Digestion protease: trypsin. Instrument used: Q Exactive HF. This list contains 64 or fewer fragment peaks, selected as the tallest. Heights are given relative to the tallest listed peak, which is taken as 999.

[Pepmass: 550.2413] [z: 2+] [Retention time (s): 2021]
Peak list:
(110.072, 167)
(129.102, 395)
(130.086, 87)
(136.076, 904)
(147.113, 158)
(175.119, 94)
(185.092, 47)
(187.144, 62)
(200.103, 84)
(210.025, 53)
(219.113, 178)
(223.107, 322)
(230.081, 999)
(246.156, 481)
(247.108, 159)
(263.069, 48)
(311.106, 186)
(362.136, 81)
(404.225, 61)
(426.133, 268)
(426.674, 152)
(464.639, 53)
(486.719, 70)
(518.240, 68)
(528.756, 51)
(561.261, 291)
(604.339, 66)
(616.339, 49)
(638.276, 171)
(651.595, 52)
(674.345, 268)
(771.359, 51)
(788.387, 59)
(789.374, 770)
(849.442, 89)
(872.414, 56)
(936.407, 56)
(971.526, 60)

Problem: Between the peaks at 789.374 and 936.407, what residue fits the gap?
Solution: The spacing of 147.033 matches methionine (M) with oxidation, whose residue mass is 147.035.

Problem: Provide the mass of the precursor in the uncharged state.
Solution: Taking the proton mass 1.00728 off the m/z and then multiplying by 2 gives 1098.468 Da.

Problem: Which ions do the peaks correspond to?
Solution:
y1: 175.12
y2: 246.16
y5: 561.26
y6: 674.35
y7: 789.37
y8: 936.41
b2: 311.11
b3: 426.13
y7-H2O: 771.36
y8-CH4SO: 872.41
b2-CH4SO: 247.11
b3-CH4SO: 362.14
precursor-CH4SO++: 518.24
M(+15.99)D internal: 263.07
Y immonium: 136.08

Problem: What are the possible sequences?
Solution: YM(+15.99)DLAEN(+0.98)AR
Certainty: 99%

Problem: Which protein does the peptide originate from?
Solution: Cytospin-A (Specc1l, Q2KN98), residues 496 to 504.

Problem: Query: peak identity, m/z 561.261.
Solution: The signal at m/z 561.261 is annotated y5: the last 5 residues (AENAR), charge 1+.